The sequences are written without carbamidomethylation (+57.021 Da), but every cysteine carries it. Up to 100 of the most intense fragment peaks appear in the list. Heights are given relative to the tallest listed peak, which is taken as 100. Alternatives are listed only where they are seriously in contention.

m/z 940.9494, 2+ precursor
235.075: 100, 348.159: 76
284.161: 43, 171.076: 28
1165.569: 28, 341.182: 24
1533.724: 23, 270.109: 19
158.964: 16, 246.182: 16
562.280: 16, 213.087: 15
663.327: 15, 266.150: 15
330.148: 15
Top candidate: M(ox)SIPDGVSSNTLTNSDVK, 0.90
Molecular formula: C76H129N21O32S
Calculated monoisotopic mass: 1879.8833 Da
Mass error: +0.5 ppm
Backbone bonds with an ion: 6 of 17
Order not shown by the fragments: M1-S2, P4-V7, S8-L12, N14-D16, V17-K18
Peak identities: 246.182 y2 | 562.280 y5 | 663.327 y6 | 1165.569 y11 | 235.075 b2 | 348.159 b3 | 171.076 b2-CH4SO | 284.161 b3-CH4SO | 330.148 b3-H2O | 213.087 PD internal | 270.109 PDG internal

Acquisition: The sample derives from Rattus norvegicus. The sample: method: nanoLC-MS/MS, data-dependent acquisition, label-free. Digestion of the proteins employed trypsin.